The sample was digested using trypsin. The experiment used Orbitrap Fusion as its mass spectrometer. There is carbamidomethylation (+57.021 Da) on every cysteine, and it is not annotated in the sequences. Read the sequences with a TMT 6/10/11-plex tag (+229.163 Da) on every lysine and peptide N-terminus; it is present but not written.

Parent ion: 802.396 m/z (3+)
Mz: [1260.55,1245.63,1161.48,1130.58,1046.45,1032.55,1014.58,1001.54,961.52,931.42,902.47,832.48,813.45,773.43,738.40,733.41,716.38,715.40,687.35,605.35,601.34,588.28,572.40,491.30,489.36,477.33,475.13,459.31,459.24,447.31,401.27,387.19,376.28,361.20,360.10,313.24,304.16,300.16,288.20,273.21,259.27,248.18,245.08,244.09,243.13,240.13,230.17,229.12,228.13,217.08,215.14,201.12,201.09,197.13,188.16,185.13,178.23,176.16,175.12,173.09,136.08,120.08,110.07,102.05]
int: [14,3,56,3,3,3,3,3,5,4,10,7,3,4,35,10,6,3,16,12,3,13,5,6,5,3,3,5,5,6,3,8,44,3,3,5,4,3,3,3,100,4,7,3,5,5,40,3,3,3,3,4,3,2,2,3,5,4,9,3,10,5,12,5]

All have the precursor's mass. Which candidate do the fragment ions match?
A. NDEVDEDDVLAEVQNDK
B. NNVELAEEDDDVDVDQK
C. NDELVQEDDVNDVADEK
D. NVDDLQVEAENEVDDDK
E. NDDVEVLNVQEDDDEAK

NDEVDEDDVLAEVQNDK, labeled A. b and y ions with a match: 14 for A, 1 for B, 3 for C, 2 for D and 3 for E.

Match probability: 99%
Ion assignments: 102.05 is imm(E), 230.17 is cleaved tag, 300.16 is internal AEV, 360.10 is internal DED, 376.28 is y1, 459.24 is b2, 475.13 is internal DEDD, 491.30 is y2, 588.28 is b3, 605.35 is y3, 687.35 is b4, 715.40 is y4-H2O, 716.38 is y4-NH3, 733.41 is y4, 832.48 is y5, 931.42 is b6, 961.52 is y6, 1032.55 is y7, 1046.45 is b7, 1161.48 is b8, 1260.55 is b9